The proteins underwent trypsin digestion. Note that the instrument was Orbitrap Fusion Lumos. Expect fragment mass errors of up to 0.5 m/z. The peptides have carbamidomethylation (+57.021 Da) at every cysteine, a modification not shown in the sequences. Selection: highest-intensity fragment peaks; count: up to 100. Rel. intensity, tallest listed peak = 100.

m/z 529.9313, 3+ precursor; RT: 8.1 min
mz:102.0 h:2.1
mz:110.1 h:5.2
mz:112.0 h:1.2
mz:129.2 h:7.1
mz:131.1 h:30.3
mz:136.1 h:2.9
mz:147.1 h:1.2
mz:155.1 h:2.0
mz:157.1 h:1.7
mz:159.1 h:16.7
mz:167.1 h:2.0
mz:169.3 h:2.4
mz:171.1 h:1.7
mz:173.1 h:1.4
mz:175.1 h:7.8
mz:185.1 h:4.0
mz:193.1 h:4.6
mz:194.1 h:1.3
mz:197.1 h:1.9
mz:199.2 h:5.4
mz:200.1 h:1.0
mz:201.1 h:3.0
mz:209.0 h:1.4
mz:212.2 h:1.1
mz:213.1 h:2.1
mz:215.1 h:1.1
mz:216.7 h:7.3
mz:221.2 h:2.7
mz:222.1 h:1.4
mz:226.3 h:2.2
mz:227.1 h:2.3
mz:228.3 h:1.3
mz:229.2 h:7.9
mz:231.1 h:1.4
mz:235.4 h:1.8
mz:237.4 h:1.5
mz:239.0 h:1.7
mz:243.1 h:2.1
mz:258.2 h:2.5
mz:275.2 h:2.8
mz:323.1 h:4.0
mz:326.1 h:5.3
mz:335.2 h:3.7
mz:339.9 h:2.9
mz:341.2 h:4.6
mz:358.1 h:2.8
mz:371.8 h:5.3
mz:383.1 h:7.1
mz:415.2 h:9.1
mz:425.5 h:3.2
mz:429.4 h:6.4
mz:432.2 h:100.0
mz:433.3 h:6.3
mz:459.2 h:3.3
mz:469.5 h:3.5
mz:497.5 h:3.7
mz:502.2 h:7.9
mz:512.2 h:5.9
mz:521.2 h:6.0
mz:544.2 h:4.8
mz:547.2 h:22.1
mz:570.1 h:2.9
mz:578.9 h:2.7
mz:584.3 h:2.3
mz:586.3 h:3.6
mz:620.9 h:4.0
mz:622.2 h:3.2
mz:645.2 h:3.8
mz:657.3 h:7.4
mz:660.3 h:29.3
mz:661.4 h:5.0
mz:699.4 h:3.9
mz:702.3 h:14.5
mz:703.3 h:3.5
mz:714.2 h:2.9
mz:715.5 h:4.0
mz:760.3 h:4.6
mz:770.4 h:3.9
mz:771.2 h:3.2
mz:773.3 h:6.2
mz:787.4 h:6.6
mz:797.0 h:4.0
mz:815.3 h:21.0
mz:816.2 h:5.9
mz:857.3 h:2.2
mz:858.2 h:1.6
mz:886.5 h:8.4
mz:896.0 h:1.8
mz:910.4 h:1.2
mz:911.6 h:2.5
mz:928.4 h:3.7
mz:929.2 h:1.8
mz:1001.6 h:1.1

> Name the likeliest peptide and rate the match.
SAADNKDLILDPCR
Match probability: 0.99

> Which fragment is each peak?
a2 (131.1), b2 (159.1), y1 (175.1), y2 (335.2), y3-NH3 or y10(3+) (415.2), y3 (432.2), y3 iso1 (433.3), b5 (459.2), b10(2+) (521.2), y4 (547.2), b11(2+) (578.9), y5 (660.3), y5 iso1 (661.4), b7 (702.3), b7 iso1 (703.3), y6 (773.3), b8 (815.3), b8 iso1 (816.2), y7 (886.5), b9 (928.4), b9 iso1 (929.2)